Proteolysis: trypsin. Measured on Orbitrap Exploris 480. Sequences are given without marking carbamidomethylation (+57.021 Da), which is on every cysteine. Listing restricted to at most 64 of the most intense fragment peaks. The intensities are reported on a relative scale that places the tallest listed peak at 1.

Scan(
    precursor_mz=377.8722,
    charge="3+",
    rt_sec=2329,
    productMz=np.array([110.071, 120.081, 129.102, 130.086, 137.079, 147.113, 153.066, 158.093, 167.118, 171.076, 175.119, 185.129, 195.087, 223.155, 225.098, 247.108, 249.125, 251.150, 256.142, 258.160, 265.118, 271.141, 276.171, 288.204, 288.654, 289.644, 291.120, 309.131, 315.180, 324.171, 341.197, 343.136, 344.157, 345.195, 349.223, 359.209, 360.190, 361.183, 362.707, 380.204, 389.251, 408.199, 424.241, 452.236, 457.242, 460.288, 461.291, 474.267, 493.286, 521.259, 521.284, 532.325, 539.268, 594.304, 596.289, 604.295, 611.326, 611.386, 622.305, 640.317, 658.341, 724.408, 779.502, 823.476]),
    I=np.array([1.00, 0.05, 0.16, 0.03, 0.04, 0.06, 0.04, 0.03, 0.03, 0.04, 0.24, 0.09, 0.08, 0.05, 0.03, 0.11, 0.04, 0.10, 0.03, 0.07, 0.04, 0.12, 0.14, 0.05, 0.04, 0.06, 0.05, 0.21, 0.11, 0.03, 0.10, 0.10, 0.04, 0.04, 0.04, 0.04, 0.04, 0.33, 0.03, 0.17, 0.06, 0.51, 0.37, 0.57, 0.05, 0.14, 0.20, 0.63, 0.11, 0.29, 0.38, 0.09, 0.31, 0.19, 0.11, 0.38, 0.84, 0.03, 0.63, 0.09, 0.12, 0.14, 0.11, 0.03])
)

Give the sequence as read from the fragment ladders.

The precursor sits at m/z 377.8722 with charge 3+, so the neutral mass is 1130.595 Da.

y ions read from the C-terminal end; the starting point is water plus a proton (19.018):
y1 175.119: +156.101 = R
y ion 361.183: +186.064 = a gap (could be W, or A + D, or E + G, in either order)
y ion 474.267: +113.084 = L/I
y ion 611.326: +137.059 = H
y ion 724.408: +113.082 = L/I
y ion 823.476: +99.068 = V
Gap between the last y ion and the whole peptide (MH+): 308.13 = an unresolved gap

b series (read from the N-terminus; start 1.007, a proton):
b2 195.087: +194.080 = a gap (could be G + H, in either order)
b3 309.131: +114.044 = N
b4 408.199: +99.068 = V
b5 521.284: +113.085 = L/I
b6 658.341: +137.057 = H

The steps fix [194.080 Da]NVLHL[186.064 Da]R, where a mass stands for residues that they leave open. Any L could be I.

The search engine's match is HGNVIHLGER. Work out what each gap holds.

HG accounts for the 194.080 gap (calc. 194.080).
GE accounts for the 186.064 gap (calc. 186.064).
Its calculated mass is 1130.594 Da, and the precursor gives 1130.595.

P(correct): 99%
Fragment matches: 110.071 is imm H, 158.093 is y1-NH3, 175.119 is y1, 195.087 is b2, 223.155 is int IH-CO, 251.150 is int IH, 271.141 is int GNV, 291.120 is b3-H2O, 309.131 is b3, 344.157 is y3-NH3, 361.183 is y3, 362.707 is y6++, 380.204 is a4, 408.199 is b4, 457.242 is y4-NH3, 474.267 is y4, 493.286 is a5, 521.284 is b5, 594.304 is y5-NH3, 611.326 is y5, 658.341 is b6, 724.408 is y6, 823.476 is y7